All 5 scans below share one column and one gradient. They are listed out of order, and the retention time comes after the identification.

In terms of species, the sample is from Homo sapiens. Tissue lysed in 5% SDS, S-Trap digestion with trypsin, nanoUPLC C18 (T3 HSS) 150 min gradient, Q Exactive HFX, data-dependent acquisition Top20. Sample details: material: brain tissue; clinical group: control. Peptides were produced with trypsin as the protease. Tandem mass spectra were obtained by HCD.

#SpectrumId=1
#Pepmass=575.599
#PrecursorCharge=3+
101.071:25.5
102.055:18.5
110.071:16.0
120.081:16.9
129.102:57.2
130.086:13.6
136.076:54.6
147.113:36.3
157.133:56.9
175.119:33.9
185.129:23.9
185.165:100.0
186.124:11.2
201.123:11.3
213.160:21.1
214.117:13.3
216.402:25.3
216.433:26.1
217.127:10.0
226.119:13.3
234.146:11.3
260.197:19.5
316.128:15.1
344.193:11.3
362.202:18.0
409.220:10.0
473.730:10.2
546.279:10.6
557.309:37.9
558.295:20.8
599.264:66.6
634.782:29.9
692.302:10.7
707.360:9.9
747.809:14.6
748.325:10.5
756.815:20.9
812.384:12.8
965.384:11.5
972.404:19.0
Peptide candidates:
- LVEDAPQC[+57.0215]HEHFSR	confident
Ions assigned: 175.119 (y1) | 409.220 (y3) | 546.279 (y4) | 812.384 (y6) | 972.404 (y7) | 599.264 (y9^2) | 634.782 (y10^2) | 692.302 (y11^2) | 756.815 (y12^2) | 213.160 (b2) | 747.809 (y12-H2O^2) | 185.165 (a2) | 226.119 (int. PQ) | 101.071 (immonium Q) | 102.055 (immonium E) | 110.071 (immonium H) | 120.081 (immonium F)
RT (min): 50.1

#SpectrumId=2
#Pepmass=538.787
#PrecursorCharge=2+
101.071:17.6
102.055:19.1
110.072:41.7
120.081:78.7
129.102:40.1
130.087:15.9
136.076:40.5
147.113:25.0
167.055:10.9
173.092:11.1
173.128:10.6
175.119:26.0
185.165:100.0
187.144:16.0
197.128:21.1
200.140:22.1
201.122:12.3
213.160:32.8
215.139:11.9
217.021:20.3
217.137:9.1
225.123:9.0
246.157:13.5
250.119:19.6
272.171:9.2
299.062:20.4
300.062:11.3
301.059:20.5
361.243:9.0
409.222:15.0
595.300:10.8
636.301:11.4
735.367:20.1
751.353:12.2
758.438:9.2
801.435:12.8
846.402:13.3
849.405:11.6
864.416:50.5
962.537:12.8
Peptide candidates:
- VIEVC[+57.0215]DLTK	confident
Ions assigned: 147.113 (y1) | 361.243 (y3) | 636.301 (y5) | 735.367 (y6) | 864.416 (y7) | 213.160 (b2) | 129.102 (y1-H2O) | 130.087 (y1-NH3) | 846.402 (y7-H2O) | 185.165 (a2) | 102.055 (immonium E)
RT (min): 91.1

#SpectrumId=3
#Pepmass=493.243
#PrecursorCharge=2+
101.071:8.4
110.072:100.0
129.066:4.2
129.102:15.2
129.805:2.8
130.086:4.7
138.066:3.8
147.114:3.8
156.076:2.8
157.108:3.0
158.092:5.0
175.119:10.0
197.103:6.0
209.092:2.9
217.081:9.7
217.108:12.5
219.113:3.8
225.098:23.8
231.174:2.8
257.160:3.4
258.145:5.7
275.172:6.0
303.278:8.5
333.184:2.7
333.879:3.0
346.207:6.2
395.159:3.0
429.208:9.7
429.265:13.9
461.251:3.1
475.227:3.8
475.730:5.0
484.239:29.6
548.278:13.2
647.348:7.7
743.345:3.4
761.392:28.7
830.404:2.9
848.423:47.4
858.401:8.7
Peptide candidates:
- HSNVSQASR	confident
Ions assigned: 175.119 (y1) | 333.184 (y3) | 461.251 (y4) | 548.278 (y5) | 647.348 (y6) | 761.392 (y7) | 848.423 (y8) | 225.098 (b2) | 157.108 (y1-H2O) | 158.092 (y1-NH3) | 830.404 (y8-H2O) | 197.103 (a2) | 484.239 (precursor-H2O^2) | 429.208 (int. NVSQ) | 101.071 (immonium Q) | 110.072 (immonium H)
RT (min): 14.2

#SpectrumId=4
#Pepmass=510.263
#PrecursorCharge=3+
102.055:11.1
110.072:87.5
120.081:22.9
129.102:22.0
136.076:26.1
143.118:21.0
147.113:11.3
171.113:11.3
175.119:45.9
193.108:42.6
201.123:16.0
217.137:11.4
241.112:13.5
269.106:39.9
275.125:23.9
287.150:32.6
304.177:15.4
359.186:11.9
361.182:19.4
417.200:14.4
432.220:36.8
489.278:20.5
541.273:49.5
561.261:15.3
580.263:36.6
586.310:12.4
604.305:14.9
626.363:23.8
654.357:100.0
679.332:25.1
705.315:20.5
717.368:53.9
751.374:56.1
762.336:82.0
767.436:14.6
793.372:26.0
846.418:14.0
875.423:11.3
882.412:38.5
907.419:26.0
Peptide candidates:
- RPESALLGGSEAGER	confident
Ions assigned: 175.119 (y1) | 361.182 (y3) | 432.220 (y4) | 561.261 (y5) | 705.315 (y7) | 762.336 (y8) | 875.423 (y9) | 541.273 (b5) | 654.357 (b6) | 767.436 (b7) | 604.305 (b13-H2O^2) | 626.363 (a6) | 102.055 (immonium E)
RT (min): 58.2

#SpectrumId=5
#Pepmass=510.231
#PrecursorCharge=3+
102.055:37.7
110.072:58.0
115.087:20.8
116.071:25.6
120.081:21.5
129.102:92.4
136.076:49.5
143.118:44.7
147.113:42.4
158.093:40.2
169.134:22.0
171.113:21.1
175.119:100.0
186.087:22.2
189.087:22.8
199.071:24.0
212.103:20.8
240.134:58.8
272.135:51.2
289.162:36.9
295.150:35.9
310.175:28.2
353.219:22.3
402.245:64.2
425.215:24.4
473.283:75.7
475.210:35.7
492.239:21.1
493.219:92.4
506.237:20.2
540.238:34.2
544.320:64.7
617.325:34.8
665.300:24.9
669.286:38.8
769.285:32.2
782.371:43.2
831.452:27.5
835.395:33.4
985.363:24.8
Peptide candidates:
- [-17.0265]-QNYHQDSEAAINR	confident
Ions assigned: 175.119 (y1) | 289.162 (y2) | 402.245 (y3) | 473.283 (y4) | 544.320 (y5) | 769.285 (b6) | 985.363 (b8) | 158.093 (y1-NH3) | 272.135 (y2-NH3) | 102.055 (immonium E) | 110.072 (immonium H) | 136.076 (immonium Y)
RT (min): 50.3